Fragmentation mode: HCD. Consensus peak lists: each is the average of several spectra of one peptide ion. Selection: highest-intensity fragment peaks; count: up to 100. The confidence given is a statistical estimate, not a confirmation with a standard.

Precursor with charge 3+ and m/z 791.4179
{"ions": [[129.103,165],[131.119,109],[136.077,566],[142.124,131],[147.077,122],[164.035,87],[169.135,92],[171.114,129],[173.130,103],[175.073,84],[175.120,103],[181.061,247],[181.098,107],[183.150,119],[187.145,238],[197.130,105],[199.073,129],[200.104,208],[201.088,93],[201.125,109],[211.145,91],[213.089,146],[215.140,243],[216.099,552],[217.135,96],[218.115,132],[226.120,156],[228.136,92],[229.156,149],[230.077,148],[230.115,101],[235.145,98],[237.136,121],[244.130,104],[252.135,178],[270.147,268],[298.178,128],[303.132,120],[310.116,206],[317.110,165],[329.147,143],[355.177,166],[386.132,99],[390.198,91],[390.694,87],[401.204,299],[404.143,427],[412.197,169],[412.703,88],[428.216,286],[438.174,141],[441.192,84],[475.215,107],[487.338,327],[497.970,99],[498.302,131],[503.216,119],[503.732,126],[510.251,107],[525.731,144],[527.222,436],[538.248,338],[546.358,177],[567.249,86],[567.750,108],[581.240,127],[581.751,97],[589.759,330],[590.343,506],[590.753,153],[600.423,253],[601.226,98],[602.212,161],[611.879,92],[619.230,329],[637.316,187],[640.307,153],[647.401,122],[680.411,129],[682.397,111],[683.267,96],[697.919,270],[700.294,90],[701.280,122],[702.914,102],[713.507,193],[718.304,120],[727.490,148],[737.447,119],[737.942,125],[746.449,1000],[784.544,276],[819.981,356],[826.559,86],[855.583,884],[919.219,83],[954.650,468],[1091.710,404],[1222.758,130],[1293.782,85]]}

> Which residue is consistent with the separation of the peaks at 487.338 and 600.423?
A difference of 113.085 is observed; it matches leucine or isoleucine (L/I), residue mass 113.084.

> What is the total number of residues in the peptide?
A total of 22 residues.

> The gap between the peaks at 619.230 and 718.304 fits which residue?
Delta = 99.074; match: valine (V) (residue mass 99.068).

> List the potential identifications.
SQSSNDVFP(ox)TAMHVAALLALRK (0.99)

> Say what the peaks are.
mz,ion
129.103,y1-18
199.073,b2-17
216.099,b2
303.132,b3
317.110,internal SND
329.147,internal NDV
404.143,internal SSND
441.192,internal TAMH
475.215,internal DVFP(ox)
487.338,y4
546.358,y10^2+
600.423,y5
601.226,b6-18
602.212,b6-17
611.879,y11^2+
619.230,b6
647.401,y12^2+
697.919,y13^2+
700.294,b7-18
701.280,b7-17
713.507,y6
718.304,b7
784.544,y7
855.583,y8
954.650,y9
1091.710,y10
1222.758,y11
1293.782,y12